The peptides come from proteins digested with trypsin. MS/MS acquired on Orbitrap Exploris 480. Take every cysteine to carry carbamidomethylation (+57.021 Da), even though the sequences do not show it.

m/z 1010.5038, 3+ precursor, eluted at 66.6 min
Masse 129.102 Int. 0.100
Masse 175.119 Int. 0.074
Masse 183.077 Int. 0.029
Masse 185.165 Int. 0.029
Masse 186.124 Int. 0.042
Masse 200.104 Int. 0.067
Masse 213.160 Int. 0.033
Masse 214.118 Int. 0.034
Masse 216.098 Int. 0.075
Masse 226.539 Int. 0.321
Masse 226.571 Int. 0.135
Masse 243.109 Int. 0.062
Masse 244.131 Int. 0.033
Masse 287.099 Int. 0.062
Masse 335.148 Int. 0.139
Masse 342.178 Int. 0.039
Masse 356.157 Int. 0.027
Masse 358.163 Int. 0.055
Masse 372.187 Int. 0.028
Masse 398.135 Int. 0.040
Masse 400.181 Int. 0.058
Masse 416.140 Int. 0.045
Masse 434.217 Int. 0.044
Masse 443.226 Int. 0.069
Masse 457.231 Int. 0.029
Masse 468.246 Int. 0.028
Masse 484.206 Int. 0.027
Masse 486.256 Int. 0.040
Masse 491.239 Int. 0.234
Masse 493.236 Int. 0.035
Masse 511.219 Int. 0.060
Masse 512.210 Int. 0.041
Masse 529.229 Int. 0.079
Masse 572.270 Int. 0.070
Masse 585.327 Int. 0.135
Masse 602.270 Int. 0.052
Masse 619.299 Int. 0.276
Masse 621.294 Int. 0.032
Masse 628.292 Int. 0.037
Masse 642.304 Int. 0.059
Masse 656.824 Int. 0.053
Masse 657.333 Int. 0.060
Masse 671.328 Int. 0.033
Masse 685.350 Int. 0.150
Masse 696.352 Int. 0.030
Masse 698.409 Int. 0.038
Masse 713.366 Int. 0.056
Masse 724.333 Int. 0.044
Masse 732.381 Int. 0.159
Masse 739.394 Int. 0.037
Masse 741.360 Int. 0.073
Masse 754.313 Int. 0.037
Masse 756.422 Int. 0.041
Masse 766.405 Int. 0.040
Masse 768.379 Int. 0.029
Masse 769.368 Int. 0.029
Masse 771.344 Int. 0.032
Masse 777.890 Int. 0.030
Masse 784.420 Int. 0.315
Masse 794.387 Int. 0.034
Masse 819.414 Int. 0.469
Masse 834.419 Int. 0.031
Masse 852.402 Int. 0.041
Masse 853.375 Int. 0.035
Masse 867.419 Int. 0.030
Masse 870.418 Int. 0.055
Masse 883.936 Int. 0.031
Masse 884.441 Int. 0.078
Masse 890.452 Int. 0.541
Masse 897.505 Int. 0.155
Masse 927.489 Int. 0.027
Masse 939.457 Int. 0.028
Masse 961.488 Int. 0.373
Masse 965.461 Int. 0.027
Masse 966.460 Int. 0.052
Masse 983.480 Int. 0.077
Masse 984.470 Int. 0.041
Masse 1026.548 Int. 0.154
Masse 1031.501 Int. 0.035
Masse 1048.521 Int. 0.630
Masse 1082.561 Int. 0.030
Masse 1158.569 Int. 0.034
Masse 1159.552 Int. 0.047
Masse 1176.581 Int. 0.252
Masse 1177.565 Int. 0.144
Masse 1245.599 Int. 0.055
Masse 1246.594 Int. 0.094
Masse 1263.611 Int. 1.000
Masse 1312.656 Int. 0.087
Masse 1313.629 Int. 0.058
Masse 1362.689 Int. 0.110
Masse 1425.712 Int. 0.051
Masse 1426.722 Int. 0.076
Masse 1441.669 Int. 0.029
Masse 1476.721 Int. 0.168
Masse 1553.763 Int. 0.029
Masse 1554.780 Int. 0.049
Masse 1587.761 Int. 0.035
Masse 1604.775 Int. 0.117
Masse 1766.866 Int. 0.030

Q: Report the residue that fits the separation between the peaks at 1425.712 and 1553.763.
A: Measured gap 128.051 versus residue mass 128.059: a match to glutamine (Q).

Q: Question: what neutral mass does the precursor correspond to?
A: 3028.490 Da, found by subtracting 1.00728 from the m/z and multiplying the difference by 3.

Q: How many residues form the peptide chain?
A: 28 amino acid residues.

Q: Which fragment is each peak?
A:
y(1) +R 175.119
y(2) +C 335.148
y(3) +V 434.217
y(4) +G 491.239
y(5) +Q 619.299
y(6) +I 732.381
y(7) +S 819.414
y(8) +A 890.452
y(9) +A 961.488
y(10) +S 1048.521
y(11) +Q 1176.581
y(12) +S 1263.611
y(13) +V 1362.689
y(14) +N 1476.721
y(15) +Q 1604.775
b(2) +AQ 200.104
b(4) +KD 443.226
b(5) +E 572.270
b(6) +L 685.350
b(7) +V 784.420
b(8) +L 897.505
b(9) +E 1026.548
b(12)++ +GND 656.824
b(13) +I 1425.712
b(13)++ 713.366
b(14) +Q 1553.763
b(15)++ +N 834.419
y(5)-NH3 602.270
y(10)-NH3 1031.501
y(11)-H2O 1158.569
y(11)-NH3 1159.552
y(12)-H2O 1245.599
y(12)-NH3 1246.594
y(15)-NH3 1587.761
y(15)-NH3++ 794.387
y(18)-NH3++ 965.461
b(2)-NH3 183.077
b(7)-H2O 766.405
b(14)-H2O++ 768.379
a(7) 756.422
internal LV-CO 185.165
internal NV-CO 186.124
internal LV 213.160
internal NV 214.118
internal SQ 216.098
internal QN 243.109
internal KD 244.131
internal GND 287.099
internal QNV 342.178
internal DEL 358.163
internal QKD 372.187
internal GNDI 400.181
internal EGND 416.140
internal DELV 457.231
internal KDEL 486.256
b(13) isotope 1426.722

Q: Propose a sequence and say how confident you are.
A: AQKDELVLEGNDIQNVSQSAASIQGVCR, 0.99

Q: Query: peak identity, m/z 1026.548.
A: m/z 1026.548: b(9), the first 9 residues (AQKDELVLE), charge 1+.

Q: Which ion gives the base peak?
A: m/z 1263.611 represents y(12), namely the last 12 residues (SQSAASIQGVCR), charge 1+.

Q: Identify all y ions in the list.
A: y1, y2, y3, y4, y5, y6, y7, y8, y9, y10, y11, y12, y13, y14 and y15.